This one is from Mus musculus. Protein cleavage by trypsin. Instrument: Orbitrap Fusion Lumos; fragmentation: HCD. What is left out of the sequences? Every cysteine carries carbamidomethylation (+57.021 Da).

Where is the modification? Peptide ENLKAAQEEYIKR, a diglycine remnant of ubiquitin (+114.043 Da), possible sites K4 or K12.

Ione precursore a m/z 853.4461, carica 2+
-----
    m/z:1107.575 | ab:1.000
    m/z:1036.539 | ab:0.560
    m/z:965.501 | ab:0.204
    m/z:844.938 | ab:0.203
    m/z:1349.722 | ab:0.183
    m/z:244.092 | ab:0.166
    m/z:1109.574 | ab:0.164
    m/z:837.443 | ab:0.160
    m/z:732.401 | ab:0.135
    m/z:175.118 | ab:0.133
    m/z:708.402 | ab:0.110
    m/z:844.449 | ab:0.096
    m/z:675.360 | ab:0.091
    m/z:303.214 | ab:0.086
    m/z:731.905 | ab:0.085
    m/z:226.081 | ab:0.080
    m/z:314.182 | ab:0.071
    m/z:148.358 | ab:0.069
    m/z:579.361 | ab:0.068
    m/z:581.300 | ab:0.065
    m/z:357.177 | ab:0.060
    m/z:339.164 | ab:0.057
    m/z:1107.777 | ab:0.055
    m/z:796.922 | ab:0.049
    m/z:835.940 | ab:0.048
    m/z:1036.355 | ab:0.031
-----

ENLK(+114.04)AAQEEYIKR, modified at K4. A modification at K4 accounts for y7 at 965.501, y8 at 1036.539 and y9 at 1107.575, whereas one at K12 does not.

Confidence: 99%
Fragment assignments:
1107.575 → y9
1036.539 → y8
965.501 → y7
844.938 → precursor-NH3^2+
1349.722 → y10
244.092 → b2
837.443 → y6
732.401 → y11^2+ 13C
175.118 → y1
708.402 → y5
675.360 → y10^2+
303.214 → y2
731.905 → y11^2+
226.081 → b2-H2O
314.182 → internal-K(+114.04)A
579.361 → y4
581.300 → b4-H2O
357.177 → b3
339.164 → b3-H2O